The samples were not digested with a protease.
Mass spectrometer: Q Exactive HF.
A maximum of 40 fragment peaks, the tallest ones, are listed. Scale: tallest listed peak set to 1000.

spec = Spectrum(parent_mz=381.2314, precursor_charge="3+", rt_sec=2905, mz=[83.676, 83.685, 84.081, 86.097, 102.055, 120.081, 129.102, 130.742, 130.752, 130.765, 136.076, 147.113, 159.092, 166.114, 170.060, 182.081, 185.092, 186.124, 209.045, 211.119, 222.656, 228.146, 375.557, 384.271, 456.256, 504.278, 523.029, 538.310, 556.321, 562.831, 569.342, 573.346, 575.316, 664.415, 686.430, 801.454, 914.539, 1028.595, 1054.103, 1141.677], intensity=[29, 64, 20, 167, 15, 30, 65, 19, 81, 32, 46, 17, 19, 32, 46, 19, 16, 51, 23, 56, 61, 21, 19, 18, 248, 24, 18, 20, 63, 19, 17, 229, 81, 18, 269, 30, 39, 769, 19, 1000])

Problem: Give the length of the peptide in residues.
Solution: 9 residues.

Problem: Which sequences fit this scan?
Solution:
1. ARIDLERRI - firm, 99%

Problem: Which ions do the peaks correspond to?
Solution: Imm-L/I 86.097, Imm-E 102.055, b2-NH3 211.119, y3++ 222.656, b2 228.146, parent-NH3+++ 375.557, b4 456.256, y4-NH3 556.321, b5 569.342, y4 573.346, y5 686.430, y6 801.454, y7 914.539, parent 1141.677

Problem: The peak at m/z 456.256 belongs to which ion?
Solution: Identity of m/z 456.256: b4 - the first 4 residues (ARID), charge 1+.